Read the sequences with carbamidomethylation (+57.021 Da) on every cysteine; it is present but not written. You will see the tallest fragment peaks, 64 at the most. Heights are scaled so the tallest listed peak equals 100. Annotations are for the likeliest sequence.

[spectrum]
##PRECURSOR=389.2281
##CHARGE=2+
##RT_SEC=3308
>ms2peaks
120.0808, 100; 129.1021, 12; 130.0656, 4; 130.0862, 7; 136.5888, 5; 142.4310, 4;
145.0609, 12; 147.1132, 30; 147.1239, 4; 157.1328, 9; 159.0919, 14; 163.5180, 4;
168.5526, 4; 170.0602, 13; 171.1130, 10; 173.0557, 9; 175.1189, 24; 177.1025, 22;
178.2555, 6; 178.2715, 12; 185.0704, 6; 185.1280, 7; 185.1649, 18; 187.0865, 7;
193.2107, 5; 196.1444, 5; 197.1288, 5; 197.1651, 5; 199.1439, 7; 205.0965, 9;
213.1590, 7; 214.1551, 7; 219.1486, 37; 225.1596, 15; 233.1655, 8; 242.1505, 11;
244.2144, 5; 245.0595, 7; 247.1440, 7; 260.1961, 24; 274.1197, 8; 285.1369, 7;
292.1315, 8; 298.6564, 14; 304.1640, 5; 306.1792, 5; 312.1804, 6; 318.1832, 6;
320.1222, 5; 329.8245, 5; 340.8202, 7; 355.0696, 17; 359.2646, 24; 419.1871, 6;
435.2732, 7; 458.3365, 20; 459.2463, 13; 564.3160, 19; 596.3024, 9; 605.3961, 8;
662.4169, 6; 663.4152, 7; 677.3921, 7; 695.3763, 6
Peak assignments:
immonium F: 120.0808
y1-H2O+: 129.1021
y1-NH3+: 130.0862
a2+: 145.0609
y1+: 147.1132
b2+: 173.0557
y2+: 260.1961
internal GVF: 304.1640
y3+: 359.2646
b4+: 419.1871
y5+: 605.3961
y6+: 662.4169
ID: DGVFVLK (90%)
Mods: none
Chemical formula: C37H60N8O10
Calculated monoisotopic mass: 776.4432 Da
Matched intensity: 33%
Bonds covered: 5 of 6
Protein match: Immunoglobulin superfamily member 3 (Igsf3, Q6ZQA6)
Protein positions: 356-362
Species: Mus musculus
Termini: one end was not made by the enzyme
Order not fixed by the main ion series: V3-F4

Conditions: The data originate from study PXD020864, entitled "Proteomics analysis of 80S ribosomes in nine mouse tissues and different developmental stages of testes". Taxon: Mus musculus. Sample details: material: brain; time: adult; extract: 80S ribosome (monosome) proteins. Protease used: trypsin. Instrument: Orbitrap Fusion Lumos (fragmentation by HCD).